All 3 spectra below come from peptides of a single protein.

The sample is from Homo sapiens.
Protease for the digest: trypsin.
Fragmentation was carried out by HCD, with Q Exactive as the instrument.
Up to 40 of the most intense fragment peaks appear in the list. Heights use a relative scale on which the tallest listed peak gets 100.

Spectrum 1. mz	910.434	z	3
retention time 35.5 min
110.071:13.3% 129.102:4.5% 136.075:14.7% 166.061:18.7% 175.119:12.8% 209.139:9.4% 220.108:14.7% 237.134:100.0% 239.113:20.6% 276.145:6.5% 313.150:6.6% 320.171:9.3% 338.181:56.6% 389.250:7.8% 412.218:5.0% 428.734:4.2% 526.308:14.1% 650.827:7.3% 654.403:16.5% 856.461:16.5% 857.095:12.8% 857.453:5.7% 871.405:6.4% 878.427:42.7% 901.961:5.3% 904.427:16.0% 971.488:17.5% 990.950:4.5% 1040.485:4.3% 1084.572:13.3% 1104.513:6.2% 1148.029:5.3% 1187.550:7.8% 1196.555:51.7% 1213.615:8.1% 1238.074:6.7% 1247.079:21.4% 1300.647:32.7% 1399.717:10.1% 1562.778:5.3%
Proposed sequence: VHTPSGAVEEC[+57.0215]YVSELDSDKHTIR - 99%
What each peak is:
110.071:13.3%[immonium H] 129.102:4.5%[unknown] 136.075:14.7%[immonium Y] 166.061:18.7%[unknown] 175.119:12.8%[y1] 209.139:9.4%[a2] 220.108:14.7%[unknown] 237.134:100.0%[b2] 239.113:20.6%[HT internal] 276.145:6.5%[unknown] 313.150:6.6%[PSGA internal] 320.171:9.3%[b3-H2O] 338.181:56.6%[b3] 389.250:7.8%[y3] 412.218:5.0%[PSGAV internal] 428.734:4.2%[y7++] 526.308:14.1%[y4] 650.827:7.3%[y11++] 654.403:16.5%[y5] 856.461:16.5%[y7] 857.095:12.8%[unknown] 857.453:5.7%[unknown] 871.405:6.4%[unknown] 878.427:42.7%[b9] 901.961:5.3%[unknown] 904.427:16.0%[prec-H2O+++] 971.488:17.5%[y8] 990.950:4.5%[y16++] 1040.485:4.3%[y17++] 1084.572:13.3%[y9] 1104.513:6.2%[y19++] 1148.029:5.3%[y20++] 1187.550:7.8%[y21-H2O++] 1196.555:51.7%[y21++] 1213.615:8.1%[y10] 1238.074:6.7%[y22-H2O++] 1247.079:21.4%[y22++] 1300.647:32.7%[y11] 1399.717:10.1%[y12] 1562.778:5.3%[y13]

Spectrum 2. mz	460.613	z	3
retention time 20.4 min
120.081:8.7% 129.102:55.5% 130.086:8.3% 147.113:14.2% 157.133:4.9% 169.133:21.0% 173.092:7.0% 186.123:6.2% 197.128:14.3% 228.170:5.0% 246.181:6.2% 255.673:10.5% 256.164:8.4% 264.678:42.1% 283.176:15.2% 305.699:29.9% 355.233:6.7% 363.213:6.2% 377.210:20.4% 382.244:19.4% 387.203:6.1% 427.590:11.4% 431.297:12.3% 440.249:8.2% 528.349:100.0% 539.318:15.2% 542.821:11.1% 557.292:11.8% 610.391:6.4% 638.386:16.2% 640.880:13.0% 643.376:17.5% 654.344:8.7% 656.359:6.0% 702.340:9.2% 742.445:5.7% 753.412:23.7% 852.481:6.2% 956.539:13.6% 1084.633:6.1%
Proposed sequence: VPVKDVVDPGKVK - 99%
What each peak is:
120.081:8.7%[unknown] 129.102:55.5%[y1-H2O] 130.086:8.3%[y1-NH3] 147.113:14.2%[y1] 157.133:4.9%[unknown] 169.133:21.0%[a2] 173.092:7.0%[unknown] 186.123:6.2%[GK internal] 197.128:14.3%[b2] 228.170:5.0%[y2-H2O] 246.181:6.2%[y2] 255.673:10.5%[unknown] 256.164:8.4%[y5-NH3++] 264.678:42.1%[y5++] 283.176:15.2%[PGK internal] 305.699:29.9%[unknown] 355.233:6.7%[unknown] 363.213:6.2%[y7-NH3++] 377.210:20.4%[unknown] 382.244:19.4%[PGKV internal] 387.203:6.1%[unknown] 427.590:11.4%[y12+++] 431.297:12.3%[y4] 440.249:8.2%[PVKD internal] 528.349:100.0%[y5] 539.318:15.2%[b5] 542.821:11.1%[y10++] 557.292:11.8%[unknown] 610.391:6.4%[a6] 638.386:16.2%[b6] 640.880:13.0%[y12++] 643.376:17.5%[y6] 654.344:8.7%[unknown] 656.359:6.0%[unknown] 702.340:9.2%[unknown] 742.445:5.7%[y7] 753.412:23.7%[unknown] 852.481:6.2%[b8] 956.539:13.6%[y9] 1084.633:6.1%[y10]

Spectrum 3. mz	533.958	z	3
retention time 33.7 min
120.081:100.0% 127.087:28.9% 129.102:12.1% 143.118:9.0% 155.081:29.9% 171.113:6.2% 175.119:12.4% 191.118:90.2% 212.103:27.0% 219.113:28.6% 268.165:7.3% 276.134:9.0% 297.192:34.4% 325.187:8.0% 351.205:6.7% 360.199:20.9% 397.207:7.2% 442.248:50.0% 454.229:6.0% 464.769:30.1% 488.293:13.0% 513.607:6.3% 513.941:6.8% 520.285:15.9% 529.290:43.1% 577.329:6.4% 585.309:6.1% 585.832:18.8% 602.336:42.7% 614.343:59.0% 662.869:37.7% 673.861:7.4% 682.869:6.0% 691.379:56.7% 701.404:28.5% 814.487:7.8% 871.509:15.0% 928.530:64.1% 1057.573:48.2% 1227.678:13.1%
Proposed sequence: AFGPGLEGGLVNKANR - 99%
What each peak is:
120.081:100.0%[immonium F] 127.087:28.9%[GP-CO internal] 129.102:12.1%[unknown] 143.118:9.0%[GL-CO internal] 155.081:29.9%[GP internal] 171.113:6.2%[GL internal] 175.119:12.4%[y1] 191.118:90.2%[a2] 212.103:27.0%[GPG internal] 219.113:28.6%[b2] 268.165:7.3%[PGL internal] 276.134:9.0%[b3] 297.192:34.4%[unknown] 325.187:8.0%[GPGL internal] 351.205:6.7%[y6++] 360.199:20.9%[y3] 397.207:7.2%[PGLE internal] 442.248:50.0%[y13+++] 454.229:6.0%[PGLEG internal] 464.769:30.1%[y9++] 488.293:13.0%[y4] 513.607:6.3%[unknown] 513.941:6.8%[unknown] 520.285:15.9%[y10-H2O++] 529.290:43.1%[y10++] 577.329:6.4%[unknown] 585.309:6.1%[y5-NH3] 585.832:18.8%[y11++] 602.336:42.7%[y5] 614.343:59.0%[y12++] 662.869:37.7%[y13++] 673.861:7.4%[unknown] 682.869:6.0%[y14-NH3++] 691.379:56.7%[y14++] 701.404:28.5%[y6] 814.487:7.8%[y7] 871.509:15.0%[y8] 928.530:64.1%[y9] 1057.573:48.2%[y10] 1227.678:13.1%[y12]

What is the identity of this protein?
Filamin-C (FLNC, Q14315).